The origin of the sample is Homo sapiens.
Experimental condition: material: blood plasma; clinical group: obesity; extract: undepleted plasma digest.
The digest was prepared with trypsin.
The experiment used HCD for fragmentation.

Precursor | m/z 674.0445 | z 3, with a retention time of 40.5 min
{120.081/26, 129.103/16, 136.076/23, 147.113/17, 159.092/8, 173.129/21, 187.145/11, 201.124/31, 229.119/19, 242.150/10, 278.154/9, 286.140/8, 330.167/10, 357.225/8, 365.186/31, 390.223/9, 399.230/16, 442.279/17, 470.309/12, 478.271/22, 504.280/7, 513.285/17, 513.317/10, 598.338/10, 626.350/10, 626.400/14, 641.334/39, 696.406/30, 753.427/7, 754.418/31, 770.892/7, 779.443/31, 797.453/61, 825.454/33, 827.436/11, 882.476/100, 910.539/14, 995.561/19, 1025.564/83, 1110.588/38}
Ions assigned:
y8 882.476
b9 1025.564
b7 797.453
y5 641.334
y10 1110.588
y7 825.454
b7-H2O 779.443
y6 754.418
b2 201.124
y3 365.186
b6 696.406
Y immonium 136.076
y4 478.271
a2 173.129
y9 995.561
internal ID 229.119
b9^2 513.285
y1 147.113
b7^2 399.230
y1-H2O 129.103
b8 910.539
b4 470.309
internal TID 330.167
internal LGA 242.150
b11^2 598.338
y2 278.154
b7-H2O^2 390.223
internal DLG 286.140
b3 357.225
b9-H2O^2 504.280
Peptide: SIRLPETIDLGALYLSMK - very high, 99%
Calculated monoisotopic mass: 2019.1074 Da
Mass error: +2.1 ppm
Matched intensity: 86%
Bonds covered: 15 of 17
Protein: Pleckstrin (PLEK, P08567)
Residues: 117-134
Species: Homo sapiens